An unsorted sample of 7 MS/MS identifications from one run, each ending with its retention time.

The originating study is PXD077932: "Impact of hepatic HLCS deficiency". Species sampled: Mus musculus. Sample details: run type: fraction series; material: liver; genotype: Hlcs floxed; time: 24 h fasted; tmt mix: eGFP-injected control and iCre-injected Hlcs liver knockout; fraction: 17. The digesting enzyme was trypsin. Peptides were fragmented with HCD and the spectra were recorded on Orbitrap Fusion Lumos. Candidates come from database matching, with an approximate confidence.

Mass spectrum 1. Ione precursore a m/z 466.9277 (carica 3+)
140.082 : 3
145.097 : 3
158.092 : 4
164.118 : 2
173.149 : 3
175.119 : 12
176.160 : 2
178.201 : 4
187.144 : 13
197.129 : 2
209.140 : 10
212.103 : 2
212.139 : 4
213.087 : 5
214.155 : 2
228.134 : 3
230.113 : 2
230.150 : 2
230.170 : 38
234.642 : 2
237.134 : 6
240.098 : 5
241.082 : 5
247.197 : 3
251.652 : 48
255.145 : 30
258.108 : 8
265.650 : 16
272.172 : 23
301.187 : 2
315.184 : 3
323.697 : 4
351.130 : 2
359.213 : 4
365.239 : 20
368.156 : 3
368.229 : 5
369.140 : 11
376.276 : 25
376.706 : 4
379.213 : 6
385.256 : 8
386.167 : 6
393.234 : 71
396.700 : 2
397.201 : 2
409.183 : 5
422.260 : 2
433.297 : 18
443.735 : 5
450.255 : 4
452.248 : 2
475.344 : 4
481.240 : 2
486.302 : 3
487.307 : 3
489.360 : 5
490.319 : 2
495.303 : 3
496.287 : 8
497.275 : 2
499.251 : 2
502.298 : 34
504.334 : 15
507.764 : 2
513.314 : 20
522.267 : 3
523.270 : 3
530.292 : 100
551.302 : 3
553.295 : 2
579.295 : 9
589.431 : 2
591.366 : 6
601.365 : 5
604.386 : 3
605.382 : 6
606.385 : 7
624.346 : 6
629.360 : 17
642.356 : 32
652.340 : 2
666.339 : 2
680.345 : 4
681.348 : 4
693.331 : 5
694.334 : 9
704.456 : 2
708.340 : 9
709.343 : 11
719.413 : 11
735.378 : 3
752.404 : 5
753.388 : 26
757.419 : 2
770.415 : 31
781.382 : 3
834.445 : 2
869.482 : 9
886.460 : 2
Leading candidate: [TMT6plex]-YHVQEQLPR
Match confidence: firm
Explained peaks: b2 = 530.29, b1 = 393.23, cleaved tag = 230.17, a2 = 502.30, y5 = 642.36, y6 = 770.42, y2-NH3 = 255.15, y6-NH3 = 753.39, y2 = 272.17, a1 = 365.24, y4 = 513.31, b3 = 629.36, b2^2 = 265.65, y1 = 175.12, int HV-CO = 209.14, y7 = 869.48, y3 = 385.26, int QE = 258.11, y4-NH3 = 496.29, y5-H2O = 624.35, b4^2 = 379.21, int HV = 237.13, int QEQ = 386.17, a3 = 601.37, b5^2 = 443.74, y6-H2O = 752.40, int QE-H2O = 240.10, y3-NH3 = 368.23, y6-H2O^2 = 376.71, y1-NH3 = 158.09, y4-H2O = 495.30, int QEQ-H2O = 368.16, int VQ = 228.13, b3^2 = 315.18, b4 = 757.42, b6-NH3^2 = 499.25, b5 = 886.46, int QE-CO = 230.11, b6^2 = 507.76
Eluted at 34.7 min

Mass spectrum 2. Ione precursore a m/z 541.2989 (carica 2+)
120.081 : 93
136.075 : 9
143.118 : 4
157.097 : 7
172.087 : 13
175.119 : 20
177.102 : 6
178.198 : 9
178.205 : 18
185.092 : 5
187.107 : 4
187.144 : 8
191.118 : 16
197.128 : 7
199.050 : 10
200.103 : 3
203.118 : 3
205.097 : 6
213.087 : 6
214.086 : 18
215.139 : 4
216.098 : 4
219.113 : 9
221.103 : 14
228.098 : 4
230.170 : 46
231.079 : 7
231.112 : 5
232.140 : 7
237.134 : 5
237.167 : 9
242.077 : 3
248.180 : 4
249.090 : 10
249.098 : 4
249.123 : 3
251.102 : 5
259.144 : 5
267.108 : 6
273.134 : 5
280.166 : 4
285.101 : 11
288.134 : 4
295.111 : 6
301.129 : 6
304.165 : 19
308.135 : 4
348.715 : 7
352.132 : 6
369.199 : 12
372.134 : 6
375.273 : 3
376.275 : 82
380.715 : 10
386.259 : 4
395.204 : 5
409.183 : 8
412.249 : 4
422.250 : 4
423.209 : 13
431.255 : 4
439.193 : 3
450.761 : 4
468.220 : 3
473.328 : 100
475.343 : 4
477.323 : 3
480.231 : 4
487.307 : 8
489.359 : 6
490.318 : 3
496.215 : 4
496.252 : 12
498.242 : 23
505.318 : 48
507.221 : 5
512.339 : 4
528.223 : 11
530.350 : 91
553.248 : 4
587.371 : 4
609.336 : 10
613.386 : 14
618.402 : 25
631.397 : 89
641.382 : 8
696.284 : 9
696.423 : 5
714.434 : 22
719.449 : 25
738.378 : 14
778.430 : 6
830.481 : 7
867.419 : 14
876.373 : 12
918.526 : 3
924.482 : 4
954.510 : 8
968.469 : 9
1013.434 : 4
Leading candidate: VGFM[Oxidation]TGPK[TMT6plex]
Match confidence: firm
Explained peaks: y2 = 473.33, immonium F = 120.08, y3 = 530.35, y4 = 631.40, y1 = 376.28, cleaved tag = 230.17, y5-CH4SO = 714.43, b3 = 304.17, y4-H2O = 613.39, y5-H2O^2 = 380.72, b2 = 157.10, y5 = 778.43, int GFM[Oxidation] = 352.13, y3-H2O = 512.34, y7-CH4SO = 918.53
Eluted at 33.8 min

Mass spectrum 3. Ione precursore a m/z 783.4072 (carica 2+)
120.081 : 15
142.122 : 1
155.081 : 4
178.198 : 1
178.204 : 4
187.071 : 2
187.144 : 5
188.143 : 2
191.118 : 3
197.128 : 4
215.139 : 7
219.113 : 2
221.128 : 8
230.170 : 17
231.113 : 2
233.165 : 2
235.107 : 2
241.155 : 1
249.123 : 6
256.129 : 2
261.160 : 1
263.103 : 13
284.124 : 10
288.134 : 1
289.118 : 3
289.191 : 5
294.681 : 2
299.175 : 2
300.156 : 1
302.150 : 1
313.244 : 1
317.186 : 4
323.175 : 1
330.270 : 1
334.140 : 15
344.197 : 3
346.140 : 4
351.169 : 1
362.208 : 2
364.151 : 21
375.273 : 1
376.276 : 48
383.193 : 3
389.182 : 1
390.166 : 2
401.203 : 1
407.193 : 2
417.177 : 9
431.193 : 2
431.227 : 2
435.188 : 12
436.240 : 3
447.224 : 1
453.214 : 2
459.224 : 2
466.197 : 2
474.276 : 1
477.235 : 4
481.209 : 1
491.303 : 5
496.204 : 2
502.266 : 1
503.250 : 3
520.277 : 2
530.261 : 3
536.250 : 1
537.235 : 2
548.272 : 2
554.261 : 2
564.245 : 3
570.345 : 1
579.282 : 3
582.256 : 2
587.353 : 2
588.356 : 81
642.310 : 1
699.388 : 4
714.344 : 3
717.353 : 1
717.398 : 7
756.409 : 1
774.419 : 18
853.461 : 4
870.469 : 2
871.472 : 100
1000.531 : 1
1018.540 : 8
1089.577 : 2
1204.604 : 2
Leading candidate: ITFDAFPGEPDK[TMT6plex]
Match confidence: firm
Explained peaks: y6 = 871.47, y3 = 588.36, y1 = 376.28, int TFD = 364.15, y5 = 774.42, cleaved tag = 230.17, int FDA = 334.14, immonium F = 120.08, int FD = 263.10, int TFDA = 435.19, int PGE = 284.12, y7 = 1018.54, int TF-CO = 221.13, b2 = 215.14, y4 = 717.40, int TF = 249.12, y2 = 491.30, a2 = 187.14, int PG = 155.08, y4-H2O = 699.39, b2-H2O = 197.13, y6-H2O = 853.46, int TFD-H2O = 346.14, b4 = 477.24, b3-H2O = 344.20, y6^2 = 436.24, int AF-CO = 191.12, b5-H2O = 530.26, int AF = 219.11, int DA = 187.07, y8 = 1089.58, int TF-H2O = 231.11, b5 = 548.27, int DAFP = 431.19, a5 = 520.28, b4-H2O = 459.22, b3 = 362.21, y9 = 1204.60, int FD-CO = 235.11, int PGEPD = 496.20, y7-H2O = 1000.53, int FPG = 302.15, y3-H2O = 570.35, y5-H2O = 756.41, y2-NH3 = 474.28, int FDAF = 481.21
Eluted at 60.2 min

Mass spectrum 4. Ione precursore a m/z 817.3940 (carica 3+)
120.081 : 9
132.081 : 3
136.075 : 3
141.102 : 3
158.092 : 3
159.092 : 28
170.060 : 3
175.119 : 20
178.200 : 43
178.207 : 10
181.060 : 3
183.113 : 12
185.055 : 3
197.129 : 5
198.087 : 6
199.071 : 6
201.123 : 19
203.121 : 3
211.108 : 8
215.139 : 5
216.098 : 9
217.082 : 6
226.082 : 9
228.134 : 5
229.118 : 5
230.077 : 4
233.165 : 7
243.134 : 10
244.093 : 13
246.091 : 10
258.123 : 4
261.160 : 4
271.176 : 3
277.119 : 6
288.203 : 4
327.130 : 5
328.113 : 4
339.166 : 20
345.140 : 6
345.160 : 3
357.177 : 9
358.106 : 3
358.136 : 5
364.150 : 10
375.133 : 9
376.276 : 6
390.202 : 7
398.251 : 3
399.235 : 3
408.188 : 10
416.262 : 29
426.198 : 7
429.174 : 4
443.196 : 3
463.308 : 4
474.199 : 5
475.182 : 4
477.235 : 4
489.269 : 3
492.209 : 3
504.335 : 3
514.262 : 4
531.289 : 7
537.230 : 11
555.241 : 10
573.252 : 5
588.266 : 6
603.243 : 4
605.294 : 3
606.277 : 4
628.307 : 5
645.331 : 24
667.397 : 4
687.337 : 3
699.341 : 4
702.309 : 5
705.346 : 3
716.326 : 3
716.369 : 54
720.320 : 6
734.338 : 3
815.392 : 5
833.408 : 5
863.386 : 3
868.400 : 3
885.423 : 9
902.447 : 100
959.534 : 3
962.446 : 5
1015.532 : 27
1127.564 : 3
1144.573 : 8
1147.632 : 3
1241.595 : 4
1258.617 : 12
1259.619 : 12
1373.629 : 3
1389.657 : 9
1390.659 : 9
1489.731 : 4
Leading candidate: EVQSEFIEVMNEIWANDQIR
Match confidence: firm
Explained peaks: y7 = 902.45, y6 = 716.37, y3 = 416.26, immonium W = 159.09, y8 = 1015.53, y5 = 645.33, y1 = 175.12, b3-H2O = 339.17, a2 = 201.12, int NE = 244.09, y10+i = 1259.62, y10 = 1258.62, b5-H2O = 555.24, int IE = 243.13, int SEF = 364.15, int MN = 246.09, immonium F = 120.08, y11+i = 1390.66, int MNE = 375.13, int QS = 216.10, b3 = 357.18, y11 = 1389.66, int NE-H2O = 226.08, y7-NH3 = 885.42, b2-H2O = 211.11, y9 = 1144.57, int EFI = 390.20, y4 = 531.29, b4-H2O = 426.20, int FI-CO = 233.17, b6 = 720.32, int QSE = 345.14, int QS-H2O = 198.09, int SE-H2O = 199.07, int SE = 217.08, int EF = 277.12, b2 = 229.12, b8 = 962.45, b5 = 573.25, b7-H2O = 815.39, b6-H2O = 702.31, int IE-CO = 215.14, b7 = 833.41, int QSE-H2O = 327.13, y5-NH3 = 628.31, int EVMN = 474.20, int VQ = 228.13, int NDQ = 358.14, int ND = 230.08, int FI = 261.16, y10-NH3 = 1241.60, int WA = 258.12, int SEFI = 477.24, y6-NH3 = 699.34, y4-NH3 = 514.26, y2 = 288.20, int ANDQ = 429.17, y3-NH3 = 399.24, int QSEF = 492.21, y3-H2O = 398.25, int VMN = 345.16, y1-NH3 = 158.09, int FIEV = 489.27, y2-NH3 = 271.18
Eluted at 81.2 min

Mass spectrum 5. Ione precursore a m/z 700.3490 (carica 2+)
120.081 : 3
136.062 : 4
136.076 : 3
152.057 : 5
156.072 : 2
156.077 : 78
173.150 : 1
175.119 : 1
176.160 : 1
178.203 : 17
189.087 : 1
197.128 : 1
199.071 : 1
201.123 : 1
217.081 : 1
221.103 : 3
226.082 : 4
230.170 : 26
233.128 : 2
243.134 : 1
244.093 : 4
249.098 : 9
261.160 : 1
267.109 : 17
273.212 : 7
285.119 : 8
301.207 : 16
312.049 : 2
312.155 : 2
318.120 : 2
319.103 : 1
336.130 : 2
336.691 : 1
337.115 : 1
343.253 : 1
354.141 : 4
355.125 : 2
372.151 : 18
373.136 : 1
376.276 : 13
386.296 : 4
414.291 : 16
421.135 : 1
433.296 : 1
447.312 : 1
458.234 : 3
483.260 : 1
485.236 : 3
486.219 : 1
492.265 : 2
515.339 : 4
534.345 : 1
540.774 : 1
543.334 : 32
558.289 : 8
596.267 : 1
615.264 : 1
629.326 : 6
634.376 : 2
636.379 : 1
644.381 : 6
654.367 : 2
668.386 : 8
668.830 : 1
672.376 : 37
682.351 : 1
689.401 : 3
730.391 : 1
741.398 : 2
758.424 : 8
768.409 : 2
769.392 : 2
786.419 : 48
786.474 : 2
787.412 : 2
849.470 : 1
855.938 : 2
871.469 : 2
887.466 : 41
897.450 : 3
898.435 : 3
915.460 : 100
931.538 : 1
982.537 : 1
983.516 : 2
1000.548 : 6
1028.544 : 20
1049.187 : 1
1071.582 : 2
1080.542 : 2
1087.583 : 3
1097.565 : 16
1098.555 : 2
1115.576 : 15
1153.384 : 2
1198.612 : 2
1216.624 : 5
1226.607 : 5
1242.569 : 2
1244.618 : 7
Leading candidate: [TMT6plex]-ALEENEISEH
Match confidence: firm
Explained peaks: b6 = 915.46, y1 = 156.08, b5 = 786.42, a6 = 887.47, b4 = 672.38, b3 = 543.33, cleaved tag = 230.17, b7 = 1028.54, y3 = 372.15, y2-H2O = 267.11, b2 = 414.29, b1 = 301.21, b8-H2O = 1097.57, b8 = 1115.58, y2 = 285.12, a5 = 758.42, b9 = 1244.62, a1 = 273.21, a4 = 644.38, a7 = 1000.55, a9 = 1216.62, b9-H2O = 1226.61, a3 = 515.34, y3-H2O = 354.14, int EN = 244.09, a2 = 386.30, int EN-H2O = 226.08, a8 = 1087.58, b6-NH3 = 898.44, y4 = 485.24, b6-H2O = 897.45, int EEN-H2O = 355.13, b5-H2O = 768.41, b4-H2O = 654.37, b5-NH3 = 769.39, b8-NH3 = 1098.56, int SE-H2O = 199.07, int IS = 201.12, y5-H2O = 596.27, int SE = 217.08, int LEEN = 486.22, int SE-CO = 189.09, int LE = 243.13, int EEN = 373.14
Eluted at 38.2 min

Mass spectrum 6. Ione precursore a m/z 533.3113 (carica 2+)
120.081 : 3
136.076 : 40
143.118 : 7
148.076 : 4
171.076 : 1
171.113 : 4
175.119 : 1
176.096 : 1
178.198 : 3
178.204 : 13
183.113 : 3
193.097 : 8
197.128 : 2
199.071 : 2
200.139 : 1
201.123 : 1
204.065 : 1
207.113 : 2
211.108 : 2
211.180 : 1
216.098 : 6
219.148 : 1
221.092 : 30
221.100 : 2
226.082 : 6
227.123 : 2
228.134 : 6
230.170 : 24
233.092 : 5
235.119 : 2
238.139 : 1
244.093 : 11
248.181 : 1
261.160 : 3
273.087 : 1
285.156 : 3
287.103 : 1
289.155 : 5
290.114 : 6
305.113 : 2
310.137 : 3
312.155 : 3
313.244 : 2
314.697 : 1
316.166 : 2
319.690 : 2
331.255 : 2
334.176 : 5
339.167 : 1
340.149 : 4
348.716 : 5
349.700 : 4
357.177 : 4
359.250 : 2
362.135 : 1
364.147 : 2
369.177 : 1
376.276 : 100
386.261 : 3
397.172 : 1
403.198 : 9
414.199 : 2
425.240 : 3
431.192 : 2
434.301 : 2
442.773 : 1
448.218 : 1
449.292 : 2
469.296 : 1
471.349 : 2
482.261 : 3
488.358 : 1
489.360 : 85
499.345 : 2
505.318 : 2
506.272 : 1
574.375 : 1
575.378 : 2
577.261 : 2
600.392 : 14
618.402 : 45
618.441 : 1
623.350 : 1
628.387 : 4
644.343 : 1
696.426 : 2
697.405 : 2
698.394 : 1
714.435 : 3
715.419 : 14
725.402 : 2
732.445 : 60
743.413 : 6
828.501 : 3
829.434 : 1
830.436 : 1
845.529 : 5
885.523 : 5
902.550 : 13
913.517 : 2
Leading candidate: YGLNELK[TMT6plex]
Match confidence: firm
Explained peaks: y1 = 376.28, y2 = 489.36, y4 = 732.45, y3 = 618.40, immonium Y = 136.08, b2 = 221.09, cleaved tag = 230.17, y4-NH3 = 715.42, y3-H2O = 600.39, y6 = 902.55, int NE = 244.09, a2 = 193.10, int GL-CO = 143.12, int LN = 228.13, int NE-CO = 216.10, int NE-H2O = 226.08, y6-NH3 = 885.52, y5 = 845.53, b3 = 334.18, int LNE = 357.18, int GL = 171.11, y5-NH3 = 828.50, y4-H2O = 714.44, int GLN = 285.16, y1-NH3 = 359.25, b3-H2O = 316.17, y2-H2O = 471.35, b5 = 577.26, int GLNE = 414.20, b4-NH3 = 431.19, int LNE-H2O = 339.17, b4 = 448.22, int LN-CO = 200.14, y6-H2O^2 = 442.77
Eluted at 48.3 min

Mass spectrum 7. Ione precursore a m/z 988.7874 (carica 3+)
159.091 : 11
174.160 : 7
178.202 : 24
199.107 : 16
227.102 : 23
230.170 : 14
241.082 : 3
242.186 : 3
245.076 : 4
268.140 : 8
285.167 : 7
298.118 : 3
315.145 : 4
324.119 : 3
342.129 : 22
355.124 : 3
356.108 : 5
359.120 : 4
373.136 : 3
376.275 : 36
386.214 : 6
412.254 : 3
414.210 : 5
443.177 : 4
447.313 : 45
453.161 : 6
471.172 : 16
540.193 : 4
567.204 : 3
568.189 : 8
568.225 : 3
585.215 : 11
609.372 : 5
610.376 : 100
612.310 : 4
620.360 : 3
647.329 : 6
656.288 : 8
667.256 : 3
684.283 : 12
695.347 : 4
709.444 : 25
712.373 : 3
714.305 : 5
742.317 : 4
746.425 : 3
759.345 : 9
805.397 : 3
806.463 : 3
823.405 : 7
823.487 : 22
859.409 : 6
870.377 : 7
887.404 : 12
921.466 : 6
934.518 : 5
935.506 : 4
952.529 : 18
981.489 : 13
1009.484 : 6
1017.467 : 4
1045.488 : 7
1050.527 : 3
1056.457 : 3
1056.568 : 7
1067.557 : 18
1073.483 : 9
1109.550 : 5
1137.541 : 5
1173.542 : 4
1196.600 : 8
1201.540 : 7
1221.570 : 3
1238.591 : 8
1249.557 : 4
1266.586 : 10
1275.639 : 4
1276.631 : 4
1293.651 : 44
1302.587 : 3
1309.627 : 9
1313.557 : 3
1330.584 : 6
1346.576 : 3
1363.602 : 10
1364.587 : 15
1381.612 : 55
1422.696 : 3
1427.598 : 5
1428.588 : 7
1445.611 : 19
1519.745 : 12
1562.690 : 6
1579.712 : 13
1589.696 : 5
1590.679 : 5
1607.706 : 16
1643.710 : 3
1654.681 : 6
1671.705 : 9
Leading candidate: QREPTM[Oxidation]QWQEDPEPEDENVYAK[TMT6plex]
Match confidence: firm
Explained peaks: y3 = 610.38, b11-CH4SO = 1381.61, y2 = 447.31, y9 = 1293.65, y1 = 376.28, y4 = 709.44, int EP = 227.10, int EDP = 342.13, y5 = 823.49, b11 = 1445.61, y7 = 1067.56, y6 = 952.53, int EDPE = 471.17, b13-CH4SO = 1607.71, int PT = 199.11, cleaved tag = 230.17, b7 = 887.40, int PEDENV = 684.28, y11 = 1519.75, int PEDEN = 585.22, immonium W = 159.09, b10-CH4SO = 1266.59, b13 = 1671.71, b8 = 1073.48, b6 = 759.35, y8 = 1196.60, b2-NH3 = 268.14, b11-NH3 = 1428.59, a8 = 1045.49, b7-NH3 = 870.38, b7-CH4SO = 823.41, b2 = 285.17, b9 = 1201.54, y9^2 = 647.33, b13-NH3 = 1654.68, b10 = 1330.58, a3 = 386.21, a7 = 859.41, b8-CH4SO = 1009.48, b3 = 414.21, b9-CH4SO = 1137.54, y6-H2O = 934.52, b11-H2O = 1427.60, b11-H2O^2 = 714.31, b6-CH4SO = 695.35, int ED = 245.08, int QW = 315.15, y9-NH3 = 1276.63, b6-NH3 = 742.32, y6-NH3 = 935.51, y9-H2O = 1275.64, b5 = 612.31, int DEN = 359.12, a9 = 1173.54, b8-NH3 = 1056.46, int QED = 373.14, y5-NH3 = 806.46, int EDP-H2O = 324.12, a13 = 1643.71, int PEPED = 568.23, int QED-H2O = 355.12, a10 = 1302.59, y7-NH3 = 1050.53, b10-NH3 = 1313.56, y10 = 1422.70
Eluted at 46.5 min